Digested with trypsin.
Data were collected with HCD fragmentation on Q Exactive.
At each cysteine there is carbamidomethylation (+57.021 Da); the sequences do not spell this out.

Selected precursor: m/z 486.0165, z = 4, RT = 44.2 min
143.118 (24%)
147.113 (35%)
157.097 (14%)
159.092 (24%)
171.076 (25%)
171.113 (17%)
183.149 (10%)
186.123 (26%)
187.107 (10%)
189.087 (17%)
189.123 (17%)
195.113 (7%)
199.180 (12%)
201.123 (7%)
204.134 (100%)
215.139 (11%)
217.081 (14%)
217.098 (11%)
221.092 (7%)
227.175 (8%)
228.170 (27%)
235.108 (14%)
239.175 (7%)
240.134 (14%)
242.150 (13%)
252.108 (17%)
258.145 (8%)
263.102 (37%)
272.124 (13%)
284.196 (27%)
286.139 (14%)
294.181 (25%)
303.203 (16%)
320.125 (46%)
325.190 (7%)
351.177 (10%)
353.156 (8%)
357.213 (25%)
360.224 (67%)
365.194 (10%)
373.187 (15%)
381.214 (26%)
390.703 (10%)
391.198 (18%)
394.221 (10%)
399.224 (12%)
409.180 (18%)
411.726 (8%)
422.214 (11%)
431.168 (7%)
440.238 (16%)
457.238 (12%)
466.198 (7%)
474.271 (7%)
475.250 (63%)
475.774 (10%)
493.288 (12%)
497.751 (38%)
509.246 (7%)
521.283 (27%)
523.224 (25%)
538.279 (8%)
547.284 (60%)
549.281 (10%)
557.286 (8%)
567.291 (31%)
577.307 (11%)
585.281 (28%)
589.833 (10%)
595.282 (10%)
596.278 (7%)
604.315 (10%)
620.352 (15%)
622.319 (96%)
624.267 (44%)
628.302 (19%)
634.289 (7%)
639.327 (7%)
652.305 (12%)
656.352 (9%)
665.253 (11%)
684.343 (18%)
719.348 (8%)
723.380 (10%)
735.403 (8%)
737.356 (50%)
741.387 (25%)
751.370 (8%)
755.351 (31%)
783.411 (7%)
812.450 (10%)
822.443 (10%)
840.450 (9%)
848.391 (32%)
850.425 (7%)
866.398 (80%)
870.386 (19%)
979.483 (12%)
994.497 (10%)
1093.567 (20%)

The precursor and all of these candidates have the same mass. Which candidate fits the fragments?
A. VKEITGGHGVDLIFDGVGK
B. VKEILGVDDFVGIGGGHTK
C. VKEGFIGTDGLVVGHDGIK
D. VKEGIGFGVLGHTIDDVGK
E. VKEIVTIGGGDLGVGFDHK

The answer is VKEITGGHGVDLIFDGVGK, option A.

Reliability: very strong, 98%
Peak labels: 147.113 = y1 | 186.123 = y2-H2O | 187.107 = y2-NH3 | 204.134 = y2 | 228.170 = b2 | 252.108 = internal GGH | 272.124 = internal GVD | 303.203 = y3 | 320.125 = internal FDG | 351.177 = internal GHGV | 353.156 = internal TGGH | 357.213 = b3 | 360.224 = y4 | 365.194 = b11+++ | 409.180 = internal HGVD | 411.726 = b8++ | 440.238 = b9++ | 457.238 = y5-H2O | 475.250 = y5 | 538.279 = b11-H2O++ | 547.284 = b11++ | 622.319 = y6 | 735.403 = y7 | 822.443 = b8 | 1093.567 = b11